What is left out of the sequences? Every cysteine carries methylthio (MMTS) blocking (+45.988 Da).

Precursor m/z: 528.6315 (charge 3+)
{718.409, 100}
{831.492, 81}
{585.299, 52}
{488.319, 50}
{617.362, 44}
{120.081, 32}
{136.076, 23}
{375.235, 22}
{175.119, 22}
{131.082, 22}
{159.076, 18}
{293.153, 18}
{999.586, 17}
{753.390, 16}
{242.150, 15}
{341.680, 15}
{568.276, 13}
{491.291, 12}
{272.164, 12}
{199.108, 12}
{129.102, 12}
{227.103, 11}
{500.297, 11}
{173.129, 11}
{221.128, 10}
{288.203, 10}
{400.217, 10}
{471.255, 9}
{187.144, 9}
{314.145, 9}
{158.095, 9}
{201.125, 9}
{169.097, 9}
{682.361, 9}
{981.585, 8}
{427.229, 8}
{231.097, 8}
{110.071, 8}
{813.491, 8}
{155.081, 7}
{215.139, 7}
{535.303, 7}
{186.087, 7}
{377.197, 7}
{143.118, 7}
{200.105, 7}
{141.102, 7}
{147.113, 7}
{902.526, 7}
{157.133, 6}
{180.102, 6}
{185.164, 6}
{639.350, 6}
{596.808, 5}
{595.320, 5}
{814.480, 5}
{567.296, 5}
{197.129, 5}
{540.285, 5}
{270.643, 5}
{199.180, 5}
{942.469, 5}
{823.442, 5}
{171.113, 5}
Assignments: y6 at 718.409, y7 at 831.492, b6 at 585.299, y4 at 488.319, y5 at 617.362, y3 at 375.235, y1 at 175.119, a2 at 131.082, b2 at 159.076, y9 at 999.586, b8 at 753.390, int(IQ) at 242.150, b6-NH3 at 568.276, y9-H2O^2+ at 491.291, b3 at 272.164, y9^2+ at 500.297, int(LS-CO) at 173.129, y2 at 288.203, b4 at 400.217, b5 at 471.255, int(LT-CO) at 187.144, int(QAN) at 314.145, int(LS) at 201.125, int(PA) at 169.097, int(IQAN) at 427.229, int(TE) at 231.097, y7-H2O at 813.491, int(LT) at 215.139, int(AN) at 186.087, int(QA) at 200.105, int(PA-CO) at 141.102, y8 at 902.526, int(LT-H2O) at 197.129
Peptide matches:
  SAIQANPALTELSLR	99%
Mods: none | Chemical formula: C68H118N20O23 | Calculated mass: 1582.8679 Da | Precursor mass error: +3.0 ppm | Taxon: Rattus norvegicus | Residues the ladder does not order: S1-A2

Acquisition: Biological source: Rattus norvegicus. Sample conditions: strain: BXH6 recombinant inbred; material: liver; genotype: wild type. Peptides were produced with trypsin as the protease. Tandem mass spectra were obtained on Orbitrap Exploris 480 by means of HCD fragmentation.